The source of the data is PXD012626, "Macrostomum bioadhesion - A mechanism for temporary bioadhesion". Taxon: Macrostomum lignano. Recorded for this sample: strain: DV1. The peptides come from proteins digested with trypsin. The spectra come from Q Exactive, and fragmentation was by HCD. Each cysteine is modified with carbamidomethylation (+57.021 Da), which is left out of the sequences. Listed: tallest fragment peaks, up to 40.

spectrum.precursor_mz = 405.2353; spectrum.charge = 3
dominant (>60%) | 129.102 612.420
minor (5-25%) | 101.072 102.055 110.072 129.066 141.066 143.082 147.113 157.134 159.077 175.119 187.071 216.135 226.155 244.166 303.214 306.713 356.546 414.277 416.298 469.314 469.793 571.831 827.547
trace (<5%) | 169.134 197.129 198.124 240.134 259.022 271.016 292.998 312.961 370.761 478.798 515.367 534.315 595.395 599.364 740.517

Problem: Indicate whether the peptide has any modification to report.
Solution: None.

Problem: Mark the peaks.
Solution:
175.12 → y1 +R
303.21 → y2 +K
416.30 → y3 +L
515.37 → y4 +V
612.42 → y5 +P
306.71 → y5(2+)
740.52 → y6 +K
370.76 → y6(2+)
827.55 → y7 +S
414.28 → y7(2+)
478.80 → y8(2+) +E
571.83 → y10(2+) +GE
129.07 → b2 +AG
595.40 → y5-NH3
469.79 → y8-H2O(2+)
534.32 → y9-H2O(2+)
101.07 → a2
159.08 → GE-CO internal
169.13 → PV-CO internal
187.07 → GE internal
197.13 → PV internal
198.12 → SK-H2O internal
216.14 → SK internal
226.16 → KP internal
102.06 → E immonium

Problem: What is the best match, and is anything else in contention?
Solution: AGEESKPVLKR
Confidence: firm, 99%